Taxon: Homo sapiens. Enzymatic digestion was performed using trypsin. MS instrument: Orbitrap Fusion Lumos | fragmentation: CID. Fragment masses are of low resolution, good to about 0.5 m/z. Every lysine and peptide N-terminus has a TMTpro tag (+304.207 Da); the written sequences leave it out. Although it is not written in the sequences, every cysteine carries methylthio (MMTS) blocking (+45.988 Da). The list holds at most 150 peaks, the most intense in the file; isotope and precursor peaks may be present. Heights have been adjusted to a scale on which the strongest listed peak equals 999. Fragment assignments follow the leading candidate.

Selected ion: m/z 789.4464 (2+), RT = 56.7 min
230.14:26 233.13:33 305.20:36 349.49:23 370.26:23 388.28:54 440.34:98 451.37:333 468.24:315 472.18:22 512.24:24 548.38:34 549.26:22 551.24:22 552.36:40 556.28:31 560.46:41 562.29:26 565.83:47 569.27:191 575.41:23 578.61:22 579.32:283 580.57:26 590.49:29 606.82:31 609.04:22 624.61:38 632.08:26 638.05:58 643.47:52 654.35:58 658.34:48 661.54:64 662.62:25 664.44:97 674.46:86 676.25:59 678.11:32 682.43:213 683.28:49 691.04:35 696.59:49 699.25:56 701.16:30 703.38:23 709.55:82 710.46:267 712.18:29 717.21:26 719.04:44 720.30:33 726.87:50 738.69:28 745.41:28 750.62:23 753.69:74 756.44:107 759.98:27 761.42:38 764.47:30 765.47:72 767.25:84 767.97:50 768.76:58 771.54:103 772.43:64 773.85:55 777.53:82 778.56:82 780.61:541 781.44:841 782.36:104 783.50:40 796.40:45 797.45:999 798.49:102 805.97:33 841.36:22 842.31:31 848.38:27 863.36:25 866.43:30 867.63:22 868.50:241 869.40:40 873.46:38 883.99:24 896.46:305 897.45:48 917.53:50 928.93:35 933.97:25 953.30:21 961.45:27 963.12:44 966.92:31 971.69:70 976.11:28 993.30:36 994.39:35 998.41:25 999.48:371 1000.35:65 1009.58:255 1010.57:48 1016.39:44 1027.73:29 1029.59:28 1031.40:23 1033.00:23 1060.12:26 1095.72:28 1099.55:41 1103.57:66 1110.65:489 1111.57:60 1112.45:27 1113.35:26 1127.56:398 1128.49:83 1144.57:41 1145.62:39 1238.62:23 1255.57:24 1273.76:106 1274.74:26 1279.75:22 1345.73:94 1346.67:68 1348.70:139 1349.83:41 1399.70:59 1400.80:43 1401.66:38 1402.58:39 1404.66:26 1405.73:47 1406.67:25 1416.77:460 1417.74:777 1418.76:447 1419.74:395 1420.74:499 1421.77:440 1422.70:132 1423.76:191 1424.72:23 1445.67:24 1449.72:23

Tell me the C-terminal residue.
It is lysine (K).

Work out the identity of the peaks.
451.37 [y1], 579.32 [y2], 710.46 [y3], 781.44 [y4], 896.46 [y5], 1009.58 [y6], 1110.65 [y7], 468.24 [b1], 569.27 [b2], 682.43 [b3], 797.45 [b4], 868.50 [b5], 999.48 [b6], 1127.56 [b7], 764.47 [y4-17], 551.24 [b2-18], 664.44 [b3-18], 440.34 [a1], 654.35 [a3], 780.61 [precursor-18^2], 683.28 [b3 isotope], 782.36 [y4 isotope], 798.49 [b4 isotope], 869.40 [b5 isotope], 897.45 [y5 isotope], 1000.35 [b6 isotope], 1010.57 [y6 isotope], 1111.57 [y7 isotope], 1128.49 [b7 isotope]

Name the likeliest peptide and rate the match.
YTIDAMQK (99%)

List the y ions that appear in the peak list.
y1, y2, y3, y4, y5, y6 and y7.

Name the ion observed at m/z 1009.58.
The peak at m/z 1009.58 is y6: the last 6 residues (IDAMQK), charge 1+.

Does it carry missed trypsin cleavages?
No missed sites.